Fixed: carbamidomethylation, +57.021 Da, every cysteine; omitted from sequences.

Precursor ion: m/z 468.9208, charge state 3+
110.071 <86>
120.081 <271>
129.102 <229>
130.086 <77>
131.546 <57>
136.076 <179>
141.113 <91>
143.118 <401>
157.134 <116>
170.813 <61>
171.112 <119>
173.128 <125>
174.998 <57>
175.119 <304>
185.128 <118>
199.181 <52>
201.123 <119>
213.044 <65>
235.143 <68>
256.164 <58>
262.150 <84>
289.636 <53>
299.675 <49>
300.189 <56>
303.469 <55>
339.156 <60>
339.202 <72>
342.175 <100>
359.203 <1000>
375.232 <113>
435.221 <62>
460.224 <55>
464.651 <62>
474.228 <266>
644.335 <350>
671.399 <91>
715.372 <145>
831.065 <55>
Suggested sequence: LAVYTAAAGIDPSR (prob. 99%)
Modified residues: none | Share of listed intensity explained: 60% | Cleavages seen: 7 of 13 | Measured neutral mass: 1403.741 Da
Matched peaks: 136.076 imm. Y, 143.118 int(AV-CO), 157.134 a2, 171.112 int(AV), 175.119 y1, 185.128 b2, 262.150 y2, 342.175 y3-NH3, 359.203 y3, 435.221 int(AVYT), 474.228 y4, 644.335 y6, 715.372 y7

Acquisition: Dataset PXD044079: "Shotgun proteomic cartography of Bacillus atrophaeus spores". The sample under study is from Bacillus atrophaeus ATCC 9372. Peptides were produced with trypsin as the protease. Acquired on Q Exactive HF.